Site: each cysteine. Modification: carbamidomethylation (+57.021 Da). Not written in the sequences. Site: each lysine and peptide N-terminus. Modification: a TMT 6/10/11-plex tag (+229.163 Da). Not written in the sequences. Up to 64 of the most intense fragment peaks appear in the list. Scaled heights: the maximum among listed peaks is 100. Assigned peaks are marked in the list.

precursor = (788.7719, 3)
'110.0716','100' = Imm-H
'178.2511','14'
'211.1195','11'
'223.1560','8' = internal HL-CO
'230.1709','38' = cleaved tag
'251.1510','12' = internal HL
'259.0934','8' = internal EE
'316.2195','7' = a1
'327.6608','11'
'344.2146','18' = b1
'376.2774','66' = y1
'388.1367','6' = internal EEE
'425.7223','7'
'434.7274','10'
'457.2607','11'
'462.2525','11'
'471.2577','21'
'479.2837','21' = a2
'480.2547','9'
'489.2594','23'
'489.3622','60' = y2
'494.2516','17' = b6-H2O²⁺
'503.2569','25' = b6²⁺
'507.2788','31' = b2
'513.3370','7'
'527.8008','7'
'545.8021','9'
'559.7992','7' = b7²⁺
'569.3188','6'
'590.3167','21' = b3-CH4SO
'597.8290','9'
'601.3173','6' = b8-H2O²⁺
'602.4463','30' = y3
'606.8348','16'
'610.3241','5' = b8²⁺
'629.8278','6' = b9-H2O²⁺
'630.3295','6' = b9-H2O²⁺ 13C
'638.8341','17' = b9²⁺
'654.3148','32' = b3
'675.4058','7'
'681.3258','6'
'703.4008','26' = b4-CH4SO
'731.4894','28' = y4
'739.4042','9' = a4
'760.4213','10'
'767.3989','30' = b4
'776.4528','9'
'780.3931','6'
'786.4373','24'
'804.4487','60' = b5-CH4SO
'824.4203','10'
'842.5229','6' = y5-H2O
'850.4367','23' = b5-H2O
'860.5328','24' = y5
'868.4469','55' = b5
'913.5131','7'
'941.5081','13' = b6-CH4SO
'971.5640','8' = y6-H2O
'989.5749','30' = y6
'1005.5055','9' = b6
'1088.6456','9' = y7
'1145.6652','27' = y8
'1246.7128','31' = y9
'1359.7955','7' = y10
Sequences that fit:
  NYM(ox)LTHLTGVEEEILK 99%
Mods: oxidation on M3 | Share of listed intensity explained: 78% | Bonds covered: 15 of 15 | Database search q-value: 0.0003 | Source protein: GntR domain protein (Dhaf_3404, B8FPJ0) | Measured neutral mass: 2363.294 Da

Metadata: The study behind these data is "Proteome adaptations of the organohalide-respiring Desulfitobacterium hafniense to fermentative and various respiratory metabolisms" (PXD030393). Sample organism: Desulfitobacterium hafniense DCB-2. Experimental condition: strain: DCB-2; material: cells; extract: OFF-Gel peptide fraction; fraction: 03. Cleaved with trypsin. Spectra from Orbitrap Fusion Lumos, fragmentation method HCD.